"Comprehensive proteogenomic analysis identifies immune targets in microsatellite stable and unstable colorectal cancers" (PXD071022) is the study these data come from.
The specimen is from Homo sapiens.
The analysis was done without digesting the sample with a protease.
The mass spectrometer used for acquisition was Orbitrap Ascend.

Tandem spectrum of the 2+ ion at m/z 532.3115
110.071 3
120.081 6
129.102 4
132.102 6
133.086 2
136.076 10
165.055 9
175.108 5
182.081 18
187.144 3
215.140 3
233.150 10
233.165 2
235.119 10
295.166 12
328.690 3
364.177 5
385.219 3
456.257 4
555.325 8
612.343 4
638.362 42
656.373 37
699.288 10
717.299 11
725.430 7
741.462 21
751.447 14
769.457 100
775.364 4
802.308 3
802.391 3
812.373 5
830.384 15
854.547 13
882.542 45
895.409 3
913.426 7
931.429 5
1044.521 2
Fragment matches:
y_1: 182.081
y_2: 295.166
b_3: 385.219
b_4: 456.257
b_5: 555.325
b_6: 656.373
b_6^2: 328.690
b_7: 769.457
b_8: 882.542
b_6-18: 638.362
b_7-18: 751.447
a_7: 741.462
a_8: 854.547
internal TL-28: 187.144
internal TL: 215.140
immonium Y: 136.076
Top hit: RLDAVTLLY
ID confidence: 99%
Modified residues: none | Molecular formula: C49H82N12O14 | Calculated monoisotopic mass: 1062.6073 Da | Matched intensity: 71% | Bonds covered: 6 of 8 | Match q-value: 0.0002 | From protein: Solute carrier family 35 member E4 (SLC35E4, Q6ICL7) | Organism: Homo sapiens | Residues the ladder does not order: R1-D3